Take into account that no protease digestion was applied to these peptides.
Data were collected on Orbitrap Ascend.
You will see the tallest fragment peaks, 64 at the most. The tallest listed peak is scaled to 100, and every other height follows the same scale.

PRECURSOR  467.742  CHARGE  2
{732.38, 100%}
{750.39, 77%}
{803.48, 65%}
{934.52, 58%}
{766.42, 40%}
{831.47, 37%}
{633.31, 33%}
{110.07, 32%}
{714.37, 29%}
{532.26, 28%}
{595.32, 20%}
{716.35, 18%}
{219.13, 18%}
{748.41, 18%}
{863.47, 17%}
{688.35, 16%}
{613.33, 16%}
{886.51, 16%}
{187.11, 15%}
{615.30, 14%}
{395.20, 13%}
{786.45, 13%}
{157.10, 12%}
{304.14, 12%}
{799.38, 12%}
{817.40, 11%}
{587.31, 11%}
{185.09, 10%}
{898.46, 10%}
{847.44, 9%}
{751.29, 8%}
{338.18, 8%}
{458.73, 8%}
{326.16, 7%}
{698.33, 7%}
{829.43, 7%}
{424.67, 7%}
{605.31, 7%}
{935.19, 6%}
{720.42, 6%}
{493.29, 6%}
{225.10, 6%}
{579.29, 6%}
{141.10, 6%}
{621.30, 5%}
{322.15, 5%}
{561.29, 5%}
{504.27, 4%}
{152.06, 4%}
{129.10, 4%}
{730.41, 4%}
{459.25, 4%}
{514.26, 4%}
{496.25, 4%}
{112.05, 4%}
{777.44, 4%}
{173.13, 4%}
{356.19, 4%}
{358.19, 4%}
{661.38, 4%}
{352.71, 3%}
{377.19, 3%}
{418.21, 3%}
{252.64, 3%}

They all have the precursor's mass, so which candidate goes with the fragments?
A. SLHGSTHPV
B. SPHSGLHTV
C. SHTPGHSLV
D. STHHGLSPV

Choose B, SPHSGLHTV. The counts of b and y ions that match are 4 for A, 10 for B, 3 for C and 3 for D.

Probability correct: 0.99
Peak labels:
219.13 → y2
356.19 → y3
613.33 → y6
750.39 → y7
847.44 → y8
185.09 → b2
322.15 → b3
579.29 → b6
716.35 → b7
817.40 → b8
338.18 → y3-H2O
595.32 → y6-H2O
732.38 → y7-H2O
829.43 → y8-H2O
304.14 → b3-H2O
698.33 → b7-H2O
799.38 → b8-H2O
157.10 → a2
688.35 → a7
225.10 → internal-HS
395.20 → internal-HSGL
110.07 → immonium H